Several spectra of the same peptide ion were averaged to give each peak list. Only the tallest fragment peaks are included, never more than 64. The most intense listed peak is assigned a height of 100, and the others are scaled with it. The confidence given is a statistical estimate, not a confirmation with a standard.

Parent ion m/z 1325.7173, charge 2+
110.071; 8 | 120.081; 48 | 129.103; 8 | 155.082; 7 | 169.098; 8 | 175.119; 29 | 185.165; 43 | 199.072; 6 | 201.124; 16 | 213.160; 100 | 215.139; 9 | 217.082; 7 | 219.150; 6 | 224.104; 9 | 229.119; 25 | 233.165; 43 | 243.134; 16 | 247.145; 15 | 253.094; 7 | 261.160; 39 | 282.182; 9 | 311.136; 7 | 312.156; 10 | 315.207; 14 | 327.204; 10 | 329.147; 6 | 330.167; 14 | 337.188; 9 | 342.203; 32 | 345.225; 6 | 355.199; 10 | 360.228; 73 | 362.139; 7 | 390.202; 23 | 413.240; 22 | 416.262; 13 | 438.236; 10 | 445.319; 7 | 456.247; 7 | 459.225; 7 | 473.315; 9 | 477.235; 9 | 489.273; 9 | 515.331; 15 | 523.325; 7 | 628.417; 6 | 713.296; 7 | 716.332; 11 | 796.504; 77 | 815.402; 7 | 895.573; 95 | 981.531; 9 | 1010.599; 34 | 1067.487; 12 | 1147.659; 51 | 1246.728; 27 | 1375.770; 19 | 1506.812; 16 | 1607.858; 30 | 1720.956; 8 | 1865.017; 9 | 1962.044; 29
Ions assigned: [(175.119, "y1 +R"), (345.225, "y3 +AV"), (416.262, "y4 +A"), (515.331, "y5 +V"), (628.417, "y6 +I"), (796.504, "y8 +PA"), (895.573, "y9 +V"), (1010.599, "y10 +D"), (1147.659, "y11 +H"), (1246.728, "y12 +V"), (1375.770, "y13 +E"), (1506.812, "y14 +M"), (1607.858, "y15 +T"), (1720.956, "y16 +I"), (1962.044, "y19 +PGS"), (981.531, "y19(2+)"), (213.160, "b2 +IV"), (360.228, "b3 +F"), (473.315, "b4 +L"), (185.165, "a2"), (445.319, "a4"), (155.082, "PG internal"), (169.098, "PA internal"), (199.072, "ES-H2O internal"), (201.124, "SI internal"), (215.139, "IT internal"), (217.082, "ES internal"), (219.150, "VF-CO internal"), (229.119, "EV internal"), (233.165, "FL-CO internal"), (243.134, "LE internal"), (247.145, "VF internal"), (253.094, "HD internal"), (261.160, "FL internal"), (282.182, "PAI internal"), (312.156, "DVP internal"), (329.147, "SPGS internal"), (330.167, "LES internal"), (355.199, "PGSI internal"), (362.139, "TME internal"), (390.202, "FLE internal"), (456.247, "PGSIT internal"), (477.235, "FLES internal"), (489.273, "VFLE internal"), (523.325, "PAIVAA internal"), (110.071, "H immonium"), (120.081, "F immonium")]
Shortlist:
  IVFLESPGSITMEVHDVPAIVAAVR: firm
Calculated monoisotopic mass: 2649.4200 Da
Protein's organism: Escherichia coli
Order taken from the database: I1-V2, E5-S6, P7-S9, P18-A19, A23-V24

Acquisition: Sample: Escherichia coli. Tandem mass spectra were obtained by HCD.